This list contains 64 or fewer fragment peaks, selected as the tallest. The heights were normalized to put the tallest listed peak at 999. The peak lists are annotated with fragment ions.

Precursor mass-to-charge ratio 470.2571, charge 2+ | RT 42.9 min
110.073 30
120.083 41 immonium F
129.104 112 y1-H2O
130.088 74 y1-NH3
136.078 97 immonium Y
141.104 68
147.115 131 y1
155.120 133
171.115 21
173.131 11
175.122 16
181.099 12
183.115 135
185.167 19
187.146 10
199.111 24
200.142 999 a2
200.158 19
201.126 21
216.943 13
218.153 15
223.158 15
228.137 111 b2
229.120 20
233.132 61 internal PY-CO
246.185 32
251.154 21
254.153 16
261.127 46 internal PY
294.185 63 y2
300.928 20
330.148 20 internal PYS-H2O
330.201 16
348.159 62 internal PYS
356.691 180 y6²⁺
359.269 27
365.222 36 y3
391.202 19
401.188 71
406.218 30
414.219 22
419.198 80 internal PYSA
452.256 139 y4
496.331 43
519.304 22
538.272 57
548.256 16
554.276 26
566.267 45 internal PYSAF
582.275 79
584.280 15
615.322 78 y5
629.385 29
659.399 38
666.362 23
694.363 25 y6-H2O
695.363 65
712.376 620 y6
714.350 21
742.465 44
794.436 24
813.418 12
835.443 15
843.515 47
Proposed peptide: NIPYSAFK (confident)
Mods: none
Calculated monoisotopic mass: 938.4862 Da
Matched intensity: 68%
Cleavages seen: 6 of 7
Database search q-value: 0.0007
Protein: Rhodanese-like domain-containing protein (RAK27_06245, A0AAW9JP61)
Position in protein: 71-78
Taxon: Carnobacterium maltaromaticum
Precursor neutral mass: 938.500 Da

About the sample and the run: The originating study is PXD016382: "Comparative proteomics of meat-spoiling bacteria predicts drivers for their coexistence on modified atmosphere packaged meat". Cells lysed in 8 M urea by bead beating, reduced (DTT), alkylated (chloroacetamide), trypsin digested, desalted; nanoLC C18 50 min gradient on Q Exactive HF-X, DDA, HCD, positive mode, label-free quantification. Recorded for this sample: material: bacterial cells; medium: meat simulation medium; time: exponential growth phase. Cleavage enzyme: trypsin. Mass spectrometer: Q Exactive HF-X. Fragmentation method: HCD.